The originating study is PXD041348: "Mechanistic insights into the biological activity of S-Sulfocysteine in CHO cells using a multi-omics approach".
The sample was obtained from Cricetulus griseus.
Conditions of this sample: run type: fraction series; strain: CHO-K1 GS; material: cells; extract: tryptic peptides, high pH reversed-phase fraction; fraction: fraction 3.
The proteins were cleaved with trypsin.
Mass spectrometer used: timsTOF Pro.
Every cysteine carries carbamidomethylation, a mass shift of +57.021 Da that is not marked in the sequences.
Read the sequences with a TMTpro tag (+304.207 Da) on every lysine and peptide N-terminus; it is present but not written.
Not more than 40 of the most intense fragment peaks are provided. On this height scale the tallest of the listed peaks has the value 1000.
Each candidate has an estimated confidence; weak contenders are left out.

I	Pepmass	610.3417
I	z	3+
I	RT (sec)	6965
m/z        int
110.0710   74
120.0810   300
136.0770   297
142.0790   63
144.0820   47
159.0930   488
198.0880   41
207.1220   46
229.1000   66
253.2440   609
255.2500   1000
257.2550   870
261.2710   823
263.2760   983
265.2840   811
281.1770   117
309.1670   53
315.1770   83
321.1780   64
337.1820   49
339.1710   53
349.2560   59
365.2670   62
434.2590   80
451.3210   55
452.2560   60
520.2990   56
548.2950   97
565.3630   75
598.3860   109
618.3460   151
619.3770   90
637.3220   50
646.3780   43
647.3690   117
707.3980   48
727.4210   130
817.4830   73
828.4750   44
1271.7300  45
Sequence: ENVPAWETFK
P(correct): 0.98
Chemical formula: C73[13C]14H131N15[15N]4O23
Calculated monoisotopic mass: 1828.0016 Da
Precursor mass error: +0.9 ppm
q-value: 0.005
Precursor neutral mass: 1828.003 Da
Order not fixed by the main ion series: P4-W6, E7-T8
Explained peaks:
120.0810  immonium F
159.0930  immonium W
434.2590  b1
451.3210  y1
520.2990  a2
548.2950  b2
598.3860  y2
619.3770  a3
647.3690  b3
828.4750  y4